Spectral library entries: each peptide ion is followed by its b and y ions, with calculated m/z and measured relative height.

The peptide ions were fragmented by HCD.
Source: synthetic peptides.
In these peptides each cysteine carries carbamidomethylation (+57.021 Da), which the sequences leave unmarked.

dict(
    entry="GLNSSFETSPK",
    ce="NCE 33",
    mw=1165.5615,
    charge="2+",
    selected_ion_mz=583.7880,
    ions=[(147.11, 14, "y1"), (171.11, 95, "b2"), (244.17, 100, "y2"), (285.16, 26, "b3"), (331.20, 56, "y3"), (354.68, 5, "y6++"), (372.19, 10, "b4"), (398.20, 1, "y7++"), (432.25, 50, "y4"), (441.71, 2, "y8++"), (459.22, 2, "b5"), (498.74, 2, "y9++"), (555.28, 1, "y10++"), (561.29, 41, "y5"), (708.36, 72, "y6"), (795.39, 79, "y7"), (836.38, 1, "b8"), (882.42, 76, "y8"), (996.46, 87, "y9"), (1020.46, 3, "b10")]
)

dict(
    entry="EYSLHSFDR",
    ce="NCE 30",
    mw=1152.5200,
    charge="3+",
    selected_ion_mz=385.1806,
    ions=[(175.12, 33, "y1"), (219.11, 2, "y3++"), (290.15, 6, "y2"), (331.16, 100, "y5++"), (387.70, 11, "y6++"), (431.21, 33, "y7++"), (437.21, 14, "y3"), (512.75, 3, "y8++"), (524.25, 79, "y4"), (661.31, 38, "y5"), (774.39, 2, "y6"), (861.42, 1, "y7")]
)

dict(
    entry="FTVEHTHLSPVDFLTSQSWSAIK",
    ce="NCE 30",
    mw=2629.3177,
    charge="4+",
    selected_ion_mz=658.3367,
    ions=[(147.11, 8, "y1"), (249.12, 7, "b2"), (260.20, 5, "y2"), (331.23, 3, "y3"), (418.27, 9, "y4"), (453.74, 4, "y8++"), (477.23, 1, "b4"), (483.25, 1, "b8++"), (504.25, 3, "b13+++"), (504.26, 3, "y9++"), (526.76, 10, "b9++"), (575.29, 2, "b10++"), (575.63, 3, "b15+++"), (604.35, 11, "y5"), (614.29, 1, "b5"), (624.82, 9, "b11++"), (682.34, 100, "b12++"), (691.38, 31, "y6"), (755.87, 48, "b13++"), (812.41, 12, "b14++"), (819.44, 16, "y7"), (852.40, 4, "b7"), (862.94, 2, "b15++"), (906.45, 22, "b16++"), (906.47, 22, "y8"), (965.48, 8, "b8"), (1007.52, 26, "y9"), (1052.52, 11, "b9"), (1363.66, 4, "b12")]
)

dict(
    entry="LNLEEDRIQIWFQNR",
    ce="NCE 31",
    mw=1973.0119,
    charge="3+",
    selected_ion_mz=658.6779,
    ions=[(175.12, 18, "y1"), (228.13, 52, "b2"), (341.22, 5, "b3"), (417.22, 7, "y3"), (556.29, 8, "b9++"), (564.29, 21, "y4"), (630.85, 24, "y9++"), (688.37, 17, "y10++"), (750.37, 36, "y5"), (752.89, 54, "y11++"), (817.41, 86, "y12++"), (863.45, 7, "y6"), (870.43, 5, "b7"), (873.95, 100, "y13++"), (930.97, 38, "y14++"), (1111.57, 15, "b9")]
)

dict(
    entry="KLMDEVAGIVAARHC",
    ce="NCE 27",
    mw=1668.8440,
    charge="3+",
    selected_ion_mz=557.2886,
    ions=[(179.05, 24, "y1"), (236.61, 1, "y3++"), (242.19, 8, "b2"), (272.13, 3, "y4++"), (307.65, 21, "y5++"), (309.15, 1, "b5++"), (316.11, 9, "y2"), (357.18, 62, "y6++"), (358.69, 2, "b6++"), (373.23, 4, "b3"), (394.20, 6, "b7++"), (413.72, 9, "y7++"), (422.72, 9, "b8++"), (442.23, 15, "y8++"), (472.21, 9, "y3"), (477.75, 10, "y9++"), (479.26, 10, "b9++"), (488.25, 7, "b4"), (527.28, 7, "y10++"), (528.79, 7, "b10++"), (543.25, 43, "y4"), (564.31, 2, "b11++"), (591.81, 13, "y11++"), (614.28, 100, "y5"), (617.30, 9, "b5"), (649.32, 15, "y12++"), (677.88, 6, "b13++"), (713.35, 64, "y6"), (714.84, 60, "y13++"), (716.36, 14, "b6"), (746.41, 16, "b14++"), (771.38, 40, "y14++"), (787.40, 6, "b7"), (826.44, 5, "y7"), (844.42, 56, "b8"), (883.46, 12, "y8"), (954.49, 8, "y9"), (957.51, 40, "b9"), (1053.56, 1, "y10"), (1056.58, 4, "b10"), (1297.63, 1, "y12")]
)

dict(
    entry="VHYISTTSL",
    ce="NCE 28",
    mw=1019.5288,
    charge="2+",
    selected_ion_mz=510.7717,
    ions=[(110.07, 4, "imm H"), (132.10, 59, "y1"), (219.13, 100, "y2"), (237.13, 31, "b2"), (320.18, 6, "y3"), (400.20, 42, "b3"), (508.26, 2, "y5"), (513.28, 30, "b4"), (600.31, 18, "b5"), (701.36, 14, "b6"), (784.41, 36, "y7"), (802.41, 12, "b7"), (889.44, 14, "b8")]
)

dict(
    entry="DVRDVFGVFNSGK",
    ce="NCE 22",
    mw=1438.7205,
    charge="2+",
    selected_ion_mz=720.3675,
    ions=[(147.11, 3, "y1"), (204.13, 4, "y2"), (291.17, 4, "y3"), (371.20, 2, "b3"), (405.21, 5, "y4"), (486.23, 2, "b4"), (552.28, 7, "y5"), (585.30, 3, "b5"), (613.32, 3, "y11++"), (662.85, 100, "y12++"), (708.37, 4, "y7"), (732.37, 4, "b6"), (855.44, 3, "y8"), (888.46, 11, "b8"), (954.50, 2, "y9"), (1035.53, 5, "b9"), (1149.57, 3, "b10"), (1236.60, 4, "b11"), (1293.62, 2, "b12")]
)

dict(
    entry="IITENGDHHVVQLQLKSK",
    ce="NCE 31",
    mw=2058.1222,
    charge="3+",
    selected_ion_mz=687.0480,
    ions=[(147.11, 5, "y1"), (227.18, 23, "b2"), (234.14, 9, "y2"), (328.22, 2, "b3"), (362.24, 8, "y3"), (475.32, 6, "y4"), (509.24, 1, "b9++"), (603.38, 2, "y5"), (608.31, 2, "b11++"), (658.89, 13, "y11++"), (672.34, 3, "b12++"), (716.47, 5, "y6"), (728.88, 1, "b13++"), (744.92, 7, "y13++"), (792.91, 2, "b14++"), (801.94, 20, "y14++"), (866.46, 11, "y15++"), (916.98, 100, "y16++"), (943.59, 11, "y8"), (973.53, 13, "y17++"), (1017.47, 1, "b9"), (1042.66, 6, "y9"), (1179.72, 2, "y10")]
)

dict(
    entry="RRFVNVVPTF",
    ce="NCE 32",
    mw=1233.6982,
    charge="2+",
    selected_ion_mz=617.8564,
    ions=[(166.09, 7, "y1"), (267.13, 27, "y2"), (313.21, 2, "b2"), (337.20, 21, "b5++"), (364.19, 73, "y3"), (386.73, 53, "b6++"), (436.27, 100, "b7++"), (463.26, 5, "y4"), (484.79, 18, "b8++"), (535.32, 16, "b9++"), (559.35, 1, "b4"), (673.39, 5, "b5"), (772.46, 20, "b6"), (871.53, 50, "b7")]
)